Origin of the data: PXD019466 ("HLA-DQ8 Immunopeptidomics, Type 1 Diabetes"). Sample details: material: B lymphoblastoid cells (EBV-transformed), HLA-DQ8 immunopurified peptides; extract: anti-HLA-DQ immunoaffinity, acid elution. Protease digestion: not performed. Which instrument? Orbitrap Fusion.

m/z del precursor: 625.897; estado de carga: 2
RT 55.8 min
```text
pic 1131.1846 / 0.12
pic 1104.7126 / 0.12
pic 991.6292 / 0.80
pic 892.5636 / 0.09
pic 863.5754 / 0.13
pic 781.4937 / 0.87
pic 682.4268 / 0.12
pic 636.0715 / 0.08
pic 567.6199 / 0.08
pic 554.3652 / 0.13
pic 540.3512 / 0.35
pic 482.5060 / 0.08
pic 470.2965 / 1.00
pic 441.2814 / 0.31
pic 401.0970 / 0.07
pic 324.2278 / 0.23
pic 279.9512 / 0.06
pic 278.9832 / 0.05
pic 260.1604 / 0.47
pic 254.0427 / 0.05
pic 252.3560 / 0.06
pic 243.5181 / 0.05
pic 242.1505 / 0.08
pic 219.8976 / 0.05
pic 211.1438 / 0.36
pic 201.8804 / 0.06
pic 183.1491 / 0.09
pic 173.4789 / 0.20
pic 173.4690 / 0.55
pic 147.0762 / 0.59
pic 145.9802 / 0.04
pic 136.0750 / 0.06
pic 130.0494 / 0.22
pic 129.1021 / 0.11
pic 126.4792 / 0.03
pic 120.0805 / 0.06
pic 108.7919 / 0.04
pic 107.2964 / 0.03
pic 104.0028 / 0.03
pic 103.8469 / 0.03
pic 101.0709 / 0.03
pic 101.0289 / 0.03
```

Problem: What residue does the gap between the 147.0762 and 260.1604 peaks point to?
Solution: They sit 113.0842 apart, and that matches leucine or isoleucine (L/I) (residue mass 113.0841).

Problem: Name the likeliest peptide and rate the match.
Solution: LQKAIGAVPLIQ (confidence 0.99)

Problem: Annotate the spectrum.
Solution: y1 (147.0762) | y2 (260.1604) | y4 (470.2965) | b2 (242.1505) | b4 (441.2814) | b5 (554.3652) | b7 (682.4268) | b8 (781.4937) | b10 (991.6292) | b11 (1104.7126) | y1-17 (130.0494) | int. PL-28 (183.1491) | int. PL (211.1438) | int. PLI (324.2278) | imm. Q (101.0709)